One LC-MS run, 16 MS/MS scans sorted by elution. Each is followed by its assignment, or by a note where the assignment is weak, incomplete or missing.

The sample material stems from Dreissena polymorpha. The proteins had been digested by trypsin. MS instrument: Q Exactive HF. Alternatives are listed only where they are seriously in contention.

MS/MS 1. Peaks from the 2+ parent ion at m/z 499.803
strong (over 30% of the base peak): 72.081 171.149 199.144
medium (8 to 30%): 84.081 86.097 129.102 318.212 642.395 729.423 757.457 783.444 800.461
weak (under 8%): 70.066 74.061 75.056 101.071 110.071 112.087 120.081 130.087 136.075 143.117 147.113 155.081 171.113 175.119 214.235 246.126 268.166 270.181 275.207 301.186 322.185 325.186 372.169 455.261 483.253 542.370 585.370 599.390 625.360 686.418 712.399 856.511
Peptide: VVASGPGIK(+43.01)K - 90%
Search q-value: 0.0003 | Precursor neutral mass: 997.591 Da | Residues the ladder does not order: P6-I8
Peaks accounted for: 147.113: y1; 318.212: y2; 585.370: y5; 642.395: y6; 729.423: y7; 800.461: y8; 199.144: b2; 270.181: b3; 129.102: y1-H2O; 130.087: y1-NH3; 301.186: y2-NH3; 625.360: y6-NH3; 712.399: y7-NH3; 783.444: y8-NH3; 171.149: a2; 143.117: internal VA-CO; 155.081: internal GP; 171.113: internal VA; 268.166: internal PGI; 325.186: internal GPGI; 70.066: imm P; 72.081: imm V; 84.081: imm K-NH3; 86.097: imm L/I

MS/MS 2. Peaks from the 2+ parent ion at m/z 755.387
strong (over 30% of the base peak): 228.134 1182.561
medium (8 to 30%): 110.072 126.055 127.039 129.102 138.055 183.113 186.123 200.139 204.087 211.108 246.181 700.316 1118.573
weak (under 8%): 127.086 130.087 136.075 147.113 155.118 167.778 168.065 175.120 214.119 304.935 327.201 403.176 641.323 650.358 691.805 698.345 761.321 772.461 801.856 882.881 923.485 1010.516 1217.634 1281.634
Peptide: LNVGDSSSVKM(+15.99)EVK selected as M+1 - 99%
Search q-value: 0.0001 | Precursor neutral mass: 1508.759 Da (M+1 peak) | Residues the ladder does not order: G4-D5, S7-V9, K10-E12
Peaks accounted for: 147.113: y1; 246.181: y2; 650.358: y5; 923.485: y8; 1010.516: y9; 1182.561: y11; 1281.634: y12; 641.323: y12++; 698.345: y13++; 228.134: b2; 327.201: b3; 129.102: y1-H2O; 130.087: y1-NH3; 772.461: y7-CH4SO; 1118.573: y11-CH4SO; 1217.634: y12-CH4SO; 211.108: b2-NH3; 200.139: a2; 186.123: internal NV-CO; 214.119: internal NV

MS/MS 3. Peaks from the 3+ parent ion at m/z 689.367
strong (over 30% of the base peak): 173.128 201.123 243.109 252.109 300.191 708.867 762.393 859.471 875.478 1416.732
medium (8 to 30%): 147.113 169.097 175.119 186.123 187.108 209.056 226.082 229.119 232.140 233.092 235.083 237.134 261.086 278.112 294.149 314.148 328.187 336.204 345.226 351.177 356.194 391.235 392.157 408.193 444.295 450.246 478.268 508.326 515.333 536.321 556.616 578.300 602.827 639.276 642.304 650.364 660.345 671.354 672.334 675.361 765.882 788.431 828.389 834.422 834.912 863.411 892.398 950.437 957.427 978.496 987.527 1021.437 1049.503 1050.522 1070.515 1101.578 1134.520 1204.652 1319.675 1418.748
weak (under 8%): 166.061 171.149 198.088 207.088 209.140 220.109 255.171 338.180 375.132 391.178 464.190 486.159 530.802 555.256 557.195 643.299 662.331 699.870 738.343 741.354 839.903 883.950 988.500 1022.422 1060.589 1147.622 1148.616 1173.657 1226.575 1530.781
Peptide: SIVVHNPDGSK(+57.02)LSC(+57.02)AVIGR - 90%
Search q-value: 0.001 | Precursor neutral mass: 2065.079 Da | Residues the ladder does not order: S1-I2
Peaks accounted for: 175.119: y1; 232.140: y2; 345.226: y3; 444.295: y4; 515.333: y5; 675.361: y6; 338.180: y6++; 762.393: y7; 875.478: y8; 1060.589: y9; 530.802: y9++; 1147.622: y10; 1204.652: y11; 602.827: y11++; 1319.675: y12; 660.345: y12++; 1416.732: y13; 708.867: y13++; 1530.781: y14; 765.882: y14++; 834.422: y15++; 883.950: y16++; 201.123: b2; 300.191: b3; 536.321: b5; 650.364: b6; 699.870: y13-H2O++; 988.500: b10-H2O; 173.128: a2; 508.326: a5; 209.140: internal VH-CO; 237.134: internal VH; 252.109: internal HN; 336.204: internal VVH; 351.177: internal VHN; 450.246: internal VVHN; 464.190: internal HNPD

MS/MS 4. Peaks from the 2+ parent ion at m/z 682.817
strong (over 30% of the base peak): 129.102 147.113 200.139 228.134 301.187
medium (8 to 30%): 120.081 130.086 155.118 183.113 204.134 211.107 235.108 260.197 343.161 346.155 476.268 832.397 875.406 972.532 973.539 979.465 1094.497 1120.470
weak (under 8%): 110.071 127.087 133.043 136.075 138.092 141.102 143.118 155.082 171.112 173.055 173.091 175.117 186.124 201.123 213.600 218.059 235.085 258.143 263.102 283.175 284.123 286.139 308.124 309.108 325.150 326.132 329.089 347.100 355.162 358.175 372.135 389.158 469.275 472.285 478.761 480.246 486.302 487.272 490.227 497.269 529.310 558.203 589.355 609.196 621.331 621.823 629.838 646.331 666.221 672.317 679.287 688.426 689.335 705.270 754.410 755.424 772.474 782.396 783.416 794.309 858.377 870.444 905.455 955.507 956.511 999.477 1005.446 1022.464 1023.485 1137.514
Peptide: NLDFGEC(+57.02)GK(+43.01)PGK - 70% or NIDFGEC(+57.02)GK(+43.01)PGK - 20%
The I/L forms fit the peaks equally well.
Precursor neutral mass: 1363.619 Da
Peaks accounted for under the best match: 147.113: y1; 204.134: y2; 301.187: y3; 472.285: y4; 529.310: y5; 689.335: y6; 875.406: y8; 1022.464: y9; 1137.514: y10; 228.134: b2; 343.161: b3; 490.227: b4; 129.102: y1-H2O; 130.086: y1-NH3; 186.124: y2-H2O; 283.175: y3-H2O; 672.317: y6-NH3; 858.377: y8-NH3; 1005.446: y9-NH3; 1120.470: y10-NH3; 211.107: b2-NH3; 325.150: b3-H2O; 326.132: b3-NH3; 200.139: a2; 127.087: internal PG-CO; 155.082: internal PG; 218.059: internal C(+57.02)G; 235.108: internal DF-CO; 263.102: internal DF; 329.089: internal GEC(+57.02)-H2O; 347.100: internal GEC(+57.02); 389.158: internal C(+57.02)GK(+43.01); 120.081: imm F; 133.043: imm C(cam)

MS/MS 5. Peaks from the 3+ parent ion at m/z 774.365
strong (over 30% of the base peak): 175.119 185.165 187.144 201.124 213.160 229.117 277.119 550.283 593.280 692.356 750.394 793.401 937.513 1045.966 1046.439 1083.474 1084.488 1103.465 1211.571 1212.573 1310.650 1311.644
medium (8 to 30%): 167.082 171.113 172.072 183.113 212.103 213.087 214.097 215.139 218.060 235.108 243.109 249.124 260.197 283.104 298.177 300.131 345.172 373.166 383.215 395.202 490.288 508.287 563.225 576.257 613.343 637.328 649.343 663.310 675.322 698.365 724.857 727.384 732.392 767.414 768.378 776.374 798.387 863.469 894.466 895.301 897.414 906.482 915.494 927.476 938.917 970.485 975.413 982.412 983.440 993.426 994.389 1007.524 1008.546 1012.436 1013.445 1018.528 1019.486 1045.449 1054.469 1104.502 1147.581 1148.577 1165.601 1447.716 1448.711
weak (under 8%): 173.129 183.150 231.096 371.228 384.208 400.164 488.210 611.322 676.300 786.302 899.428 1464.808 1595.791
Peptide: NGQTSGFETAYGTTLTVSC(+57.02)K(+43.01)R - 90%
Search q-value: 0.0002 | Precursor neutral mass: 2320.073 Da | Residues the ladder does not order: N1-G2, T4-S5, G6-A10, G12-T13, S18-K20
Peaks accounted for: 175.119: y1; 593.280: y4; 692.356: y5; 793.401: y6; 906.482: y7; 1007.524: y8; 1165.601: y10; 172.072: b2; 300.131: b3; 488.210: b5; 993.426: b10; 576.257: y4-NH3; 675.322: y5-NH3; 776.374: y6-NH3; 1147.581: y10-H2O; 1148.577: y10-NH3; 1310.650: y11-H2O; 1311.644: y11-NH3; 283.104: b3-NH3; 975.413: b10-H2O

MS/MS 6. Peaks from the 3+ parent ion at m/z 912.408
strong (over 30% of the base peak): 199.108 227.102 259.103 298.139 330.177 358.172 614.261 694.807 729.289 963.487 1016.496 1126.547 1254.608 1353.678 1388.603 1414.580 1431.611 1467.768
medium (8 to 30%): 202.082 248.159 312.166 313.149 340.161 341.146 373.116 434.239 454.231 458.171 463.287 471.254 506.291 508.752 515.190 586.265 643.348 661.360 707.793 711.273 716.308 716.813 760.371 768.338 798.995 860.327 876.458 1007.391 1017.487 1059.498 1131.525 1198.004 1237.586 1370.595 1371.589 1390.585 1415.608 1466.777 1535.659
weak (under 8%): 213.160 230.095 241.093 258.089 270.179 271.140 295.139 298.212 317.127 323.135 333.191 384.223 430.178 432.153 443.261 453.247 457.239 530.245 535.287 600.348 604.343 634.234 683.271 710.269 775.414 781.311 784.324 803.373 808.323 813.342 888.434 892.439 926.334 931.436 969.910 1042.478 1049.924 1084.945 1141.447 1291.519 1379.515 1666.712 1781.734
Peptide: unassigned
Precursor neutral mass: 2734.202 Da

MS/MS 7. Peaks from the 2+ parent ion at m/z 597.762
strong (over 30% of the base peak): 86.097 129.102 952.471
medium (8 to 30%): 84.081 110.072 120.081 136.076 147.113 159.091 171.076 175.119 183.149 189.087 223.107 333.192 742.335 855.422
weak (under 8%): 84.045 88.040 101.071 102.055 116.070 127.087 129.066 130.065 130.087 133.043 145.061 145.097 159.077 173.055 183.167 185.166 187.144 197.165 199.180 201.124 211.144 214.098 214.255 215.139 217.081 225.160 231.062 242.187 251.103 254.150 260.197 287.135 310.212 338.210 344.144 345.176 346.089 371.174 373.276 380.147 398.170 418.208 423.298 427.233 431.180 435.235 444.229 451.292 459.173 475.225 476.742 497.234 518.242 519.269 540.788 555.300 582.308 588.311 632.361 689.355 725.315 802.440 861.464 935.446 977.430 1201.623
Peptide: TDDDDIWWK selected as M+1 - 75% or something unlisted - 25%
Precursor neutral mass: 1193.509 Da (M+1 peak)
Peaks accounted for: 147.113: y1; 333.192: y2; 519.269: y3; 632.361: y4; 977.430: y7; 217.081: b2; 129.102: y1-H2O; 130.087: y1-NH3; 189.087: a2; 84.081: imm K-NH3; 86.097: imm L/I; 88.040: imm D; 159.091: imm W

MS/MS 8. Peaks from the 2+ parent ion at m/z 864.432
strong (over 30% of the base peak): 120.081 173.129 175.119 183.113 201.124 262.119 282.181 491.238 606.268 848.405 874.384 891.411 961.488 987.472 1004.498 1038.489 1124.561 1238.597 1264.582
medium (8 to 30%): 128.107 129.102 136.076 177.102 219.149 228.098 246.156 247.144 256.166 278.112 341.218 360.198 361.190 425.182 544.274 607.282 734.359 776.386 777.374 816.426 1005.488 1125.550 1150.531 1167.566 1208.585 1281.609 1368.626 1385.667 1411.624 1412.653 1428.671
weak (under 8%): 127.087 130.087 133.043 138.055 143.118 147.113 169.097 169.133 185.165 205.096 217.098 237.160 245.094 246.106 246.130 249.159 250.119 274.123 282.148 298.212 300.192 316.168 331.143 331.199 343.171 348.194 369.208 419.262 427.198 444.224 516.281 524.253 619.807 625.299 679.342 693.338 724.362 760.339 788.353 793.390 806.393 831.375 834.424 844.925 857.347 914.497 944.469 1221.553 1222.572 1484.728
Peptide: unassigned
Precursor neutral mass: 1726.849 Da

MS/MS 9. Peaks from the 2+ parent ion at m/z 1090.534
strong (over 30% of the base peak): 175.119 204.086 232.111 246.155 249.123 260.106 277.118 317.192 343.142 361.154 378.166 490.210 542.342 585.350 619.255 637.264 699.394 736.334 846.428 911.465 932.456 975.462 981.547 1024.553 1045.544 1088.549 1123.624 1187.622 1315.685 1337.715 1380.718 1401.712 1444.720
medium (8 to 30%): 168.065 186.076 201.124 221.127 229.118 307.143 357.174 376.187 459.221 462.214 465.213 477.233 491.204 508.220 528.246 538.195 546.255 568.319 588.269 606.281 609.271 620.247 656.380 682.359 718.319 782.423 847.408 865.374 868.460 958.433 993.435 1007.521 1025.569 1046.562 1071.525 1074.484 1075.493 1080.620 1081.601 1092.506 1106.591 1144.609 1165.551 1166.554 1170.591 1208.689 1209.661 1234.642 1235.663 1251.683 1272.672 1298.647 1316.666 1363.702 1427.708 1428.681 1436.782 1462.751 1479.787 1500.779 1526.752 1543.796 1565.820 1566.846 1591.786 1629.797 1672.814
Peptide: C(+57.02)VTFEVEQVIEM(+15.99)NPK(+43.01)AAR - 90%
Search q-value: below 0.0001 | Precursor neutral mass: 2179.053 Da | Residues the ladder does not order: C1-V2, P14-K15
Peaks accounted for: 175.119: y1; 246.155: y2; 317.192: y3; 585.350: y5; 699.394: y6; 846.428: y7; 975.462: y8; 1088.549: y9; 1187.622: y10; 1315.685: y11; 1444.720: y12; 1543.796: y13; 1672.814: y14; 260.106: b2; 361.154: b3; 508.220: b4; 637.264: b5; 736.334: b6; 865.374: b7; 993.435: b8; 1092.506: b9; 568.319: y5-NH3; 682.359: y6-NH3; 782.423: y7-CH4SO; 911.465: y8-CH4SO; 958.433: y8-NH3; 1024.553: y9-CH4SO; 1071.525: y9-NH3; 1123.624: y10-CH4SO; 1170.591: y10-NH3; 1251.683: y11-CH4SO; 1298.647: y11-NH3; 1380.718: y12-CH4SO; 1427.708: y12-NH3; 1479.787: y13-CH4SO; 1526.752: y13-NH3; 343.142: b3-H2O; 490.210: b4-H2O; 619.255: b5-H2O; 718.319: b6-H2O; 1074.484: b9-H2O; 232.111: a2; 609.271: a5; 201.124: internal VT; 221.127: internal TF-CO; 229.118: internal EV; 249.123: internal TF; 277.118: internal FE; 357.174: internal VEQ; 376.187: internal FEV; 378.166: internal TFE; 477.233: internal VTFE; 1075.493: b9-H2O iso1

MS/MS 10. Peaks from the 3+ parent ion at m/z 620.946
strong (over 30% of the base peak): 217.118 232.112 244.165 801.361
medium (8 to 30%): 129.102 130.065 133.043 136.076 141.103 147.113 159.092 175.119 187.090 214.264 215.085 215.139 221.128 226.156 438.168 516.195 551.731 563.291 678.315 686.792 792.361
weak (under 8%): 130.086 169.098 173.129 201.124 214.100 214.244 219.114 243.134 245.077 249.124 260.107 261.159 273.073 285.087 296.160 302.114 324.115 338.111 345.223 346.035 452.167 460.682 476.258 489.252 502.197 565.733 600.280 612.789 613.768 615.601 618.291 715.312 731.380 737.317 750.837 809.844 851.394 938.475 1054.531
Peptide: C(+57.02)VTFEVEQVIEMNPK and a calcium ion in place of two protons (+37.947 Da), position not fixed by the fragments - 90%
Precursor neutral mass: 1859.816 Da
Peaks accounted for: 147.113: y1; 244.165: y2; 489.252: y4; 618.291: y5; 731.380: y6; 612.789: y10++; 750.837: y12++; 801.361: y13++; 260.107: b2; 129.102: y1-H2O; 130.086: y1-NH3; 226.156: y2-H2O; 600.280: y5-H2O; 792.361: y13-H2O++; 133.043: a1; 232.112: a2

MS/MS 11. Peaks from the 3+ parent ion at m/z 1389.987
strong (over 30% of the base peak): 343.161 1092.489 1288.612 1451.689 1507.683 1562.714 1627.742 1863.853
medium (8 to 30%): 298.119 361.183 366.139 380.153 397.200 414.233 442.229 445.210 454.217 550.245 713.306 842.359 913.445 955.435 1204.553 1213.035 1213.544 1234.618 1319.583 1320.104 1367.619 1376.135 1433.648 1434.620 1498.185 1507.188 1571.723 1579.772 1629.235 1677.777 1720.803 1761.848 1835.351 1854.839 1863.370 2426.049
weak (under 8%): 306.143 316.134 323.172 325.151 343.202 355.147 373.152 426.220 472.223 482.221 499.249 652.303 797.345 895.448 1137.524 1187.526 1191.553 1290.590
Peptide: DLNVGPMSVLQFDINVGC(+57.02)SSESTHKYPVHLEYSSDGGK selected as M+1 - 85% or DLNVGPMSVLQ(+0.98)FDINVGC(+57.02)SSESTHKYPVHLEYSSDGGK - 15%
A deamidated peptide is hard to tell from a heavier isotope of the unmodified one.
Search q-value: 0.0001 | Precursor neutral mass: 4166.939 Da (M+1 peak) | Residues the ladder does not order: D1-N3, P6-M7, S8-V9, L10-Q11, N15-V16, G17-H24, S33-K38
Peaks accounted for under the best match: 550.245: y6; 713.306: y7; 842.359: y8; 955.435: y9; 1092.489: y10; 1191.553: y11; 1288.612: y12; 1451.689: y13; 1579.772: y14; 1213.035: y22++; 1319.583: y24++; 1376.135: y25++; 1433.648: y26++; 1507.188: y27++; 1627.742: y29++; 1720.803: y31++; 1863.370: y34++; 343.161: b3; 442.229: b4; 499.249: b5; 913.445: b9; 445.210: y5-H2O; 1367.619: y25-NH3++; 1498.185: y27-H2O++; 1562.714: y28-NH3++; 1854.839: y34-NH3++; 325.151: b3-H2O; 482.221: b5-NH3; 797.345: b8-NH3; 414.233: a4; 298.119: internal PMS-H2O; 316.134: internal PMS; 373.152: internal GPMS; 1213.544: y22++ iso1; 1507.683: y27++ iso1

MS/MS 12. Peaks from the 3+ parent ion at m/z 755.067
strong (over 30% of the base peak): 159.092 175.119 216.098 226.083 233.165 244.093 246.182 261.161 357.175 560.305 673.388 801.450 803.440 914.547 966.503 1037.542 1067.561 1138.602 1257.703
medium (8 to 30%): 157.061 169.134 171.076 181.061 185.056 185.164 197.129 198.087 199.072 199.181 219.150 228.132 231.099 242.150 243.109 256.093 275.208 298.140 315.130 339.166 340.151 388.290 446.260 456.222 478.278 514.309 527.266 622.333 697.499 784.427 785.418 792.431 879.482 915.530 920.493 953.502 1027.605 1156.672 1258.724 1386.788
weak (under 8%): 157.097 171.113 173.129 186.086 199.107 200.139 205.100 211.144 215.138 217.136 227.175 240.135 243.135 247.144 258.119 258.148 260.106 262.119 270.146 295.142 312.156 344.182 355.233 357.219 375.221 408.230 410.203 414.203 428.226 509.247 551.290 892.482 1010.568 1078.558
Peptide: NELMQNFKTELLQLNAEVK selected as M+1 - 99%
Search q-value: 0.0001 | Precursor neutral mass: 2262.179 Da (M+1 peak) | Residues the ladder does not order: N1-E2, M4-K8, V18-K19
Peaks accounted for: 246.182: y2; 375.221: y3; 446.260: y4; 560.305: y5; 673.388: y6; 801.450: y7; 914.547: y8; 1027.605: y9; 514.309: y9++; 1156.672: y10; 1257.703: y11; 953.502: y16++; 244.093: b2; 357.175: b3; 357.219: y3-H2O; 784.427: y7-NH3; 1010.568: y9-NH3; 879.482: y15-NH3++; 226.083: b2-H2O; 339.166: b3-H2O; 340.151: b3-NH3; 216.098: a2; 315.130: internal NAE; 344.182: internal TEL; 355.233: internal LLQ

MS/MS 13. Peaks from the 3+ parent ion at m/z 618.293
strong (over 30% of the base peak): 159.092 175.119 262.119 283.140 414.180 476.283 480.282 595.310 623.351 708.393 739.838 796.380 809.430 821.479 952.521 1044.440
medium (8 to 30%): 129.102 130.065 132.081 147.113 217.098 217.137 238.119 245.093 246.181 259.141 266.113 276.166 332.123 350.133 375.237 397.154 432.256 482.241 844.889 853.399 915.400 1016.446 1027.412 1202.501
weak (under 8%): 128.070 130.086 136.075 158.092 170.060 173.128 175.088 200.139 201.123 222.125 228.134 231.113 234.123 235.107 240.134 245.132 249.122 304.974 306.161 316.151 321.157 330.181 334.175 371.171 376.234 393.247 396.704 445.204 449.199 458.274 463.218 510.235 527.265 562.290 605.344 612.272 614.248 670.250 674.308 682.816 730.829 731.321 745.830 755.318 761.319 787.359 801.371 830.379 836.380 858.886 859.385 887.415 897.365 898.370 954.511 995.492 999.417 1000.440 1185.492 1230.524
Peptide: FNINEFAGEWFTVTR, carrying a sodium ion in place of a proton (+21.982 Da) at an undetermined site - 90%
Precursor neutral mass: 1851.857 Da
Peaks accounted for: 175.119: y1; 276.166: y2; 375.237: y3; 476.283: y4; 623.351: y5; 809.430: y6; 995.492: y8; 682.816: y11++; 739.838: y12++; 796.380: y13++; 853.399: y14++; 262.119: b2; 915.400: b8; 1044.440: b9; 1230.524: b10; 158.092: y1-NH3; 259.141: y2-NH3; 458.274: y4-H2O; 605.344: y5-H2O; 396.704: y6-NH3++; 674.308: y11-NH3++; 730.829: y12-H2O++; 731.321: y12-NH3++; 844.889: y14-NH3++; 245.093: b2-NH3; 898.370: b8-NH3; 1027.412: b9-NH3; 234.123: a2; 1016.446: a9; 173.128: internal TV-CO; 200.139: internal NI-CO; 201.123: internal TV; 228.134: internal NI; 231.113: internal FT-H2O; 249.122: internal FT; 159.092: imm W

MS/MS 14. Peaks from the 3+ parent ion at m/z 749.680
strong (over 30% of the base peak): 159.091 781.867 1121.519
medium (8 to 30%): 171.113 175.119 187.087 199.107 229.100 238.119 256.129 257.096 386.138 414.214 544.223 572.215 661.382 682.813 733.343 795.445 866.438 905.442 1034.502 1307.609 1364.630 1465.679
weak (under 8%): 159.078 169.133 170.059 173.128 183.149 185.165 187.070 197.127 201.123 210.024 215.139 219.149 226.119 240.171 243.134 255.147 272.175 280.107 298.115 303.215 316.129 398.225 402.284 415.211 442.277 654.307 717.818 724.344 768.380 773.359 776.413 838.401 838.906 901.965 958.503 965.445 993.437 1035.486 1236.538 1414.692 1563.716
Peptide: C(+39.99)LEWLPTGWSEEDC(+57.02)VVRK - 75% or something unlisted - 25%
Precursor neutral mass: 2246.018 Da
Peaks accounted for: 303.215: y2; 402.284: y3; 661.382: y5; 776.413: y6; 905.442: y7; 1034.502: y8; 1121.519: y9; 1307.609: y10; 654.307: y10++; 1364.630: y11; 682.813: y11++; 1465.679: y12; 733.343: y12++; 781.867: y13++; 838.401: y14++; 257.096: b2; 386.138: b3; 572.215: b4; 724.344: y12-H2O++; 773.359: y13-NH3++; 229.100: a2; 544.223: a4; 159.078: internal TG; 171.113: internal PT-CO; 199.107: internal PT; 215.139: internal LE-CO; 238.119: internal PTG-H2O; 243.134: internal LE; 256.129: internal PTG; 316.129: internal EW; 159.091: imm W; 838.906: y14++ iso1

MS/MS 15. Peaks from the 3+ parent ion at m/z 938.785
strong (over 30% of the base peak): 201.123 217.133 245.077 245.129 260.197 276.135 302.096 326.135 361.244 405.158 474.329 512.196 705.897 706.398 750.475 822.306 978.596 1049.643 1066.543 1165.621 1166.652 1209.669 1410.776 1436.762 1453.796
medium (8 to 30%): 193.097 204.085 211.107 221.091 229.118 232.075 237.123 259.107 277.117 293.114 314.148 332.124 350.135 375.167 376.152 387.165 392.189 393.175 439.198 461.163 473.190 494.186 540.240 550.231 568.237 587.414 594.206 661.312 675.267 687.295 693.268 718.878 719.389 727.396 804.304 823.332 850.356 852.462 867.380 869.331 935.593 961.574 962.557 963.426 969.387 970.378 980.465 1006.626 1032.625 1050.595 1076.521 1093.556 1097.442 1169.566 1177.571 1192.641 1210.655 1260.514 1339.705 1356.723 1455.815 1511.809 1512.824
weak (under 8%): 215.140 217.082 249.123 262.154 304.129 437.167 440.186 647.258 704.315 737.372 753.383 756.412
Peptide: EVDEGYEFQYTPFC(+57.02)AGK(+43.01)YLITLK - 90%
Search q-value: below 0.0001 | Precursor neutral mass: 2813.333 Da | Residues the ladder does not order: E1-V2, D3-E4, G5-Y6, G16-K17, L22-K23
Peaks accounted for: 260.197: y2; 361.244: y3; 474.329: y4; 587.414: y5; 750.475: y6; 978.596: y8; 1049.643: y9; 1209.669: y10; 1356.723: y11; 1453.796: y12; 727.396: y12++; 229.118: b2; 473.190: b4; 693.268: b6; 822.306: b7; 969.387: b8; 1097.442: b9; 1260.514: b10; 961.574: y8-NH3; 1032.625: y9-NH3; 1192.641: y10-NH3; 1339.705: y11-NH3; 1436.762: y12-NH3; 718.878: y12-NH3++; 211.107: b2-H2O; 326.135: b3-H2O; 512.196: b5-H2O; 675.267: b6-H2O; 804.304: b7-H2O; 201.123: a2; 193.097: internal GY-CO; 215.140: internal IT; 217.082: internal DE-CO; 217.133: internal PF-CO; 221.091: internal GY; 232.075: internal C(+57.02)A; 245.077: internal DE; 245.129: internal PF; 249.123: internal EF-CO; 259.107: internal EF-H2O; 276.135: internal FQ; 277.117: internal EF; 293.114: internal YE; 302.096: internal DEG; 332.124: internal EGY-H2O; 350.135: internal EGY; 375.167: internal QYT-H2O; 393.175: internal QYT; 405.158: internal PFC(+57.02); 439.198: internal FQY; 568.237: internal YEFQ; 704.315: internal PFC(+57.02)AGK(+43.01)

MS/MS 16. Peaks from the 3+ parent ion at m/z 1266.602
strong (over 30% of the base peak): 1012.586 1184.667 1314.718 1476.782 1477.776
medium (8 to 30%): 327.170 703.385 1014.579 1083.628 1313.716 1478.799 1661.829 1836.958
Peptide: APSAEVEM(+15.99)TAYVMMSMLTSSGGAYETAPIVQWLTR selected as M+3 - 15% or APSAEVEMTAYVMMSM(+15.99)LTSSGGAYETAPIVQWLTR selected as M+3 - 15% or APSAEVEMTAYVM(+15.99)MSMLTSSGGAYETAPIVQWLTR selected as M+3 - 15% or APSAEVEMTAYVMM(+15.99)SMLTSSGGAYETAPIVQWLTR selected as M+3 - 15% or something unlisted - 40%
Localization is not certain.
Precursor neutral mass: 3796.784 Da (M+3 peak)
Peaks accounted for under the best match: 703.385: y5; 1012.586: y8; 1083.628: y9; 1184.667: y10; 1313.716: y11; 1476.782: y12; 327.170: b4; 1314.718: y11 iso1; 1477.776: y12 iso1